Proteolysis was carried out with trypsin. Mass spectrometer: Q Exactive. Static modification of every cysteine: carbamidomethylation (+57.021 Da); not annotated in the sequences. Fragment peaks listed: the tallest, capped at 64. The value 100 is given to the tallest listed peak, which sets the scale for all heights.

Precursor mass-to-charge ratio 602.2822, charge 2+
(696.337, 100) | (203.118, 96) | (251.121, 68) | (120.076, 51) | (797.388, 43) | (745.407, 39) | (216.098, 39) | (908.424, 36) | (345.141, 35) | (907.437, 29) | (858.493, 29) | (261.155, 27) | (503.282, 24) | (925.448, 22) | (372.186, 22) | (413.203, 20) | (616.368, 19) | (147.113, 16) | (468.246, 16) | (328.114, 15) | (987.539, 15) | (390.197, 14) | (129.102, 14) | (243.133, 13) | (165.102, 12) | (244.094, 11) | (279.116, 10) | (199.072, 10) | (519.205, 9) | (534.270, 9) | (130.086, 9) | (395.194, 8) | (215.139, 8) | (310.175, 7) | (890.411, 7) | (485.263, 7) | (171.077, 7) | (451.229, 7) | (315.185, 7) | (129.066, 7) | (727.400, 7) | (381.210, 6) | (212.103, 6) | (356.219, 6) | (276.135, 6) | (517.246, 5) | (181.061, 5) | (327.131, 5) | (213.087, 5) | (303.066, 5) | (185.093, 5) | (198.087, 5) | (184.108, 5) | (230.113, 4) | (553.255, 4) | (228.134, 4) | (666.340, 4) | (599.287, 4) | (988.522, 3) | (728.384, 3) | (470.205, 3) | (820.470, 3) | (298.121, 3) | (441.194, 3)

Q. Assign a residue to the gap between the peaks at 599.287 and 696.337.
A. The spacing comes out at 97.050. That corresponds to proline (P), residue mass 97.053.

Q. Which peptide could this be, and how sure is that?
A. FMQTPMSAYK, very strong, 99%

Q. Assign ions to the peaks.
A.
129.102 y1-H2O
130.086 y1-NH3
147.113 y1
251.121 a2
279.116 b2
310.175 y2
381.210 y3
390.197 y7-H2O++
468.246 y4
599.287 y5
696.337 y6
797.388 y7
907.437 y8-H2O
908.424 y8-NH3
925.448 y8